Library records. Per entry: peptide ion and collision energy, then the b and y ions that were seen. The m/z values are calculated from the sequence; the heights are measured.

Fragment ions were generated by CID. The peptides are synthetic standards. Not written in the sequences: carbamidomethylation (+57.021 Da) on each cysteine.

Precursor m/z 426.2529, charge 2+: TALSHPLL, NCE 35
132.102 2 y1
173.092 36 b2
245.186 2 y2
286.176 9 b3
340.211 6 y6++
342.239 10 y3
360.706 12 b7++
373.208 2 b4
375.729 2 y7++
479.298 3 y4
510.267 7 b5
566.330 31 y5
679.414 100 y6
720.404 9 b7
750.451 4 y7

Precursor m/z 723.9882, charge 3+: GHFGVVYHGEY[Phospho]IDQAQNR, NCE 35
244.632 1 y4++
289.162 1 y2
342.156 12 b3
380.692 1 b7++
399.178 9 b4
417.220 4 y3
422.717 1 y7++
449.222 1 b8++
477.733 2 b9++
488.258 10 y4
498.246 8 b5
542.254 5 b10++
544.232 3 y8++
597.314 6 b6
608.753 1 y9++
616.316 19 y5
637.264 5 y10++
663.769 23 b11++
705.794 47 y11++
731.343 10 y6
760.378 6 b7
777.824 18 b13++
787.325 12 y12++
836.859 17 y13++
841.854 13 b14++
844.427 7 y7
877.372 9 b15++
886.394 12 y14++
897.437 6 b8
914.904 70 y15++
941.401 4 b16++
954.458 3 b9
988.439 100 y16++
998.423 3 b17++
1056.968 1 y17++
1087.457 4 y8
1216.499 2 y9
1273.521 8 y10
1410.580 1 y11

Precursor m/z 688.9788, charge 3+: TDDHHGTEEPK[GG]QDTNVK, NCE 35
246.181 1 y2
332.109 1 b3
360.224 2 y3
447.173 4 b8++
461.272 15 y4
469.168 3 b4
473.751 2 y7++
511.694 18 b9++
522.278 100 y8++
560.221 3 b10++
576.299 9 y5
586.799 3 y9++
606.227 6 b5
651.320 31 y10++
663.248 3 b6
681.289 4 b11++
704.357 14 y6
730.355 4 y12++
745.319 7 b12++
764.296 2 b7
798.884 8 y13++
802.832 6 b13++
853.356 1 b14++
867.414 7 y14++
893.338 10 b8
910.378 5 b15++
924.927 5 y15++
946.495 4 y7
959.912 12 b16++
1022.381 37 b9
1043.548 15 y8
1172.591 1 y9

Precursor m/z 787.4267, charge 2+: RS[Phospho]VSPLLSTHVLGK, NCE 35
317.218 31 y3
324.107 16 b2
371.216 4 y7++
416.287 11 y4
417.218 4 b7++
423.175 7 b3
484.300 3 y9++
510.207 10 b4
511.258 3 b9++
553.346 11 y5
576.343 6 y11++
579.787 87 b10++
607.260 6 b5
625.877 6 y12++
629.321 36 b11++
654.393 24 y6
685.863 100 b12++
709.376 36 y13++
714.374 36 b13++
720.344 43 b6
741.425 30 y7
833.428 26 b7
854.509 33 y8
920.460 5 b8
967.594 10 y9
1021.508 2 b9
1064.646 46 y10
1151.678 17 y11
1158.567 7 b10
1250.747 11 y12
1257.635 16 b11
1370.719 9 b12
1417.745 2 y13
1427.741 8 b13

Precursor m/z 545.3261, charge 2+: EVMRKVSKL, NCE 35
260.197 4 y2
347.229 6 y3
365.750 1 y6++
415.731 4 b7++
431.271 3 y7++
446.297 2 y4
479.779 100 b8++
480.805 8 y8++
516.260 2 b4
644.355 3 b5
730.493 2 y6
743.423 13 b6
830.455 5 b7
861.534 2 y7

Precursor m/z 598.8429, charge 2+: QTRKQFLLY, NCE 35
182.081 8 y1
295.165 5 y2
386.215 3 b3
408.249 1 y3
451.764 4 b7++
484.290 2 y7++
508.306 100 b8++
514.310 2 b4
534.814 2 y8++
555.318 3 y4
642.368 3 b5
789.437 4 b6
811.471 2 y6
902.521 7 b7
967.572 1 y7
1015.605 10 b8

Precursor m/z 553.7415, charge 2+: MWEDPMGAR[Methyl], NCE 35
189.135 2 y1
273.147 3 y5++
317.193 5 y3
318.127 52 b2
447.170 21 b3
448.234 6 y4
488.221 16 y8++
545.286 52 y5
562.197 12 b4
659.249 1 b5
660.313 43 y6
789.356 100 y7
790.290 20 b6
918.348 4 b8
975.435 11 y8

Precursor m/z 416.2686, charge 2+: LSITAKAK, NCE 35
147.113 7 y1
201.123 35 b2
218.150 9 y2
259.668 1 y5++
307.697 9 b6++
314.207 3 b3
316.211 49 y6++
343.216 1 b7++
346.245 7 y3
359.727 40 y7++
486.292 3 b5
518.330 99 y5
614.387 4 b6
631.414 100 y6
685.424 8 b7
718.446 35 y7

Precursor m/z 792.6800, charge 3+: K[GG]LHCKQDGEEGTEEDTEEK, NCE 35
276.155 10 y2
356.229 28 b2
405.198 2 y3
455.240 24 b6++
493.288 24 b3
506.246 55 y4
512.753 67 b7++
519.217 2 y9++
541.264 22 b8++
583.738 2 y10++
605.785 57 b9++
621.273 21 y5
648.260 4 y11++
653.319 20 b4
670.307 71 b10++
676.770 2 y12++
698.817 19 b11++
734.284 3 y13++
749.341 24 b12++
750.315 28 y6
781.414 69 b5
813.862 20 b13++
862.361 7 y15++
878.384 18 b14++
879.358 44 y7
909.472 12 b6
935.897 69 b15++
942.376 24 y16++
980.405 41 y8
986.421 11 b16++
1010.905 79 y17++
1024.499 11 b7
1037.427 100 y9
1050.942 60 b17++
1067.448 2 y18++
1081.521 9 b8
1115.464 33 b18++
1166.469 33 y10
1210.563 6 b9
1295.512 3 y11
1339.606 2 b10
1352.534 28 y12
1396.627 1 b11
1467.561 5 y13

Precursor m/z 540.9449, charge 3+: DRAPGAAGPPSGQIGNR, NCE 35
289.162 2 y2
320.164 3 b7++
343.172 3 b3
346.183 11 y3
348.675 14 b8++
397.201 24 b9++
414.720 1 y8++
445.728 5 b10++
459.267 5 y4
463.246 100 y9++
489.244 11 b11++
491.757 25 y10++
517.754 2 b12++
527.275 7 y11++
568.284 6 b6
581.784 9 b13++
587.326 2 y5
638.326 22 b14++
639.321 25 b7
644.347 8 y6
666.836 5 b15++
696.342 55 b8
723.858 3 b16++
731.379 3 y7
828.432 23 y8
925.485 5 y9
982.506 1 y10

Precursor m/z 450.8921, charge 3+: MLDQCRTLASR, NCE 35
245.132 8 b2
333.188 4 y3
352.214 2 y6++
360.159 2 b3
402.678 2 b6++
432.229 8 y7++
488.217 1 b4
496.259 8 y8++
509.744 1 b8++
545.263 3 b9++
547.320 2 y5
553.772 100 y9++
610.314 47 y10++
703.421 1 y6